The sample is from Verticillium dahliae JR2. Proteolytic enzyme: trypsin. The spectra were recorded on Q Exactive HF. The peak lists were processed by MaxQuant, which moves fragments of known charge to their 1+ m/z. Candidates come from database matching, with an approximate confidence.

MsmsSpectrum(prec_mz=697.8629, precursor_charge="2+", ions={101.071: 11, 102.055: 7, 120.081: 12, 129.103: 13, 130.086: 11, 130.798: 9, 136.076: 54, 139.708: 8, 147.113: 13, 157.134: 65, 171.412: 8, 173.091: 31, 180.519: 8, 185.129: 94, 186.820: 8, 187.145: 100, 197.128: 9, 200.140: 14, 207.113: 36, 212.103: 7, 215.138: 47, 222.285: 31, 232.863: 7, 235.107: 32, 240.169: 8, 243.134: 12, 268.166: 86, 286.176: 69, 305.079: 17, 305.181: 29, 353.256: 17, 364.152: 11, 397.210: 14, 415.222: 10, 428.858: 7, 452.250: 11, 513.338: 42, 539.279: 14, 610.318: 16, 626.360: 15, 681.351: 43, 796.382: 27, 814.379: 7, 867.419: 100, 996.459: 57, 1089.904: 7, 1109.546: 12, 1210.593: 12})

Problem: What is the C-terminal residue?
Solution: Lysine, written K.

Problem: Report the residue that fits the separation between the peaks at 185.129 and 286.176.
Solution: Subtraction gives 101.047, which matches the residue mass of threonine (T) (101.048).

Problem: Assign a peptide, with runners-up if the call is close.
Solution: IATLEADAASFSAK [0.99]

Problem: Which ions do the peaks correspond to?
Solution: y1 +K 147.113, y3 +SA 305.181, y4 +F 452.250, y5 +S 539.279, y6 +A 610.318, y7 +A 681.351, y8 +D 796.382, y9 +A 867.419, y10 +E 996.459, y11 +L 1109.546, y12 +T 1210.593, b2 +IA 185.129, b3 +T 286.176, y1-H2O 129.103, y1-NH3 130.086, y2-H2O 200.140, b3-H2O 268.166, a2 157.134, AT internal 173.091, TL-CO internal 187.145, TL-H2O internal 197.128, SF-CO internal 207.113, TL internal 215.138, SF internal 235.107, LE internal 243.134, immonium E 102.055, immonium F 120.081

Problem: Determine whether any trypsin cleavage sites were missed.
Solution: No.

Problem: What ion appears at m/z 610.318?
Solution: The ion y6 accounts for m/z 610.318: the last 6 residues (ASFSAK), charge 1+.

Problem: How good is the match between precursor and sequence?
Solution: Error +1.7 ppm vs. calculated m/z 697.8617.

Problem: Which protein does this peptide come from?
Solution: Viral A-type inclusion protein repeat domain-containing protein (BJF96_g9409, A0AA44W9C7), residues 479 to 492 (other genes whose proteins hold it: 1).